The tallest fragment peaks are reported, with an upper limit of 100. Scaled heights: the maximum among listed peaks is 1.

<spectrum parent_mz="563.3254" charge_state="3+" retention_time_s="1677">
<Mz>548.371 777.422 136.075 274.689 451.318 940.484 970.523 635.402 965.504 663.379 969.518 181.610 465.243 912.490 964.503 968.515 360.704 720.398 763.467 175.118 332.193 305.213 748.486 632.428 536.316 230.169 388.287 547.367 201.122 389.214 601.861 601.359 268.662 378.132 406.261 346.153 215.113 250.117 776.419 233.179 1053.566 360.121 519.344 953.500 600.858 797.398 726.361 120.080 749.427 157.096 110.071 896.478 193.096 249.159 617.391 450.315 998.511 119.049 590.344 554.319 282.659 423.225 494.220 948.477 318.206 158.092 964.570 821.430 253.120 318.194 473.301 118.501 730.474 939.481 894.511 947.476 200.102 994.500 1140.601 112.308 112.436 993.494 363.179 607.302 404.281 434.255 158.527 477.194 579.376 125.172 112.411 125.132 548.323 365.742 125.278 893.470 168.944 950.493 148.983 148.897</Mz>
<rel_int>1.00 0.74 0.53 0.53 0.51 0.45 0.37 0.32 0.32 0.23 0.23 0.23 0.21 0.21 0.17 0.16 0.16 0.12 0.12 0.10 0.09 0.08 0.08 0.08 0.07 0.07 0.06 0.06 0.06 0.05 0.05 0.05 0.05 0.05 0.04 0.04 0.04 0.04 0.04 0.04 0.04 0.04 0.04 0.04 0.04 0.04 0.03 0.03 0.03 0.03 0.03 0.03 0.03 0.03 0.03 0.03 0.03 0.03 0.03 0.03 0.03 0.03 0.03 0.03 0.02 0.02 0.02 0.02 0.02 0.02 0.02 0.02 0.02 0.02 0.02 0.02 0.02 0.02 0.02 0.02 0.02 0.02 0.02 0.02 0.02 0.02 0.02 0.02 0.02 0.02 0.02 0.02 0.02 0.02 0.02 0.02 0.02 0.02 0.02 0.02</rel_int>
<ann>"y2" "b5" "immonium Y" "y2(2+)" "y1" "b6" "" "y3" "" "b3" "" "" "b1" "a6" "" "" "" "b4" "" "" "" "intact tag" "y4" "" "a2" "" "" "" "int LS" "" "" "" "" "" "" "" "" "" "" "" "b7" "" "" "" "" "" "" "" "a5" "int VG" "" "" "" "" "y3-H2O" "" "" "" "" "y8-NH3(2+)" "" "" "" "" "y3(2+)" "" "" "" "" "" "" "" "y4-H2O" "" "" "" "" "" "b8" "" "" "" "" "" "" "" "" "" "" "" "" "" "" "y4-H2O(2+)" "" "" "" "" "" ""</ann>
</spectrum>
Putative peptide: (+304.21)-C(+57.02)VVGGYLSPK(+304.21)
Probability: 99%
Modifications: a TMTpro tag on the N-terminus, carbamidomethylation on C1 and a TMTpro tag on K10 | Elemental formula: C64[13C]14H128N14[15N]4O20S | Explained intensity: 58% | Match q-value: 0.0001 | From protein: Mitochondrial dynamics protein MIEF1 (MIEF1, Q9NQG6) | Protein's organism: Homo sapiens
Apparently also in the isolation window: (+304.21)-TILMMGR/2 at m/z 563.32, with y1 175.12, y3 363.18, y4 494.22, b2 519.34, y5 607.30, b3 632.43, b4 763.47, b5 894.51

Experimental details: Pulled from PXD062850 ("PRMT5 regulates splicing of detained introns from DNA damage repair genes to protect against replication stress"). The sample is from Homo sapiens. The sample: material: Merkel cell carcinoma cells. The proteins had been digested by trypsin. Fragmentation: HCD; instrument: Orbitrap Eclipse.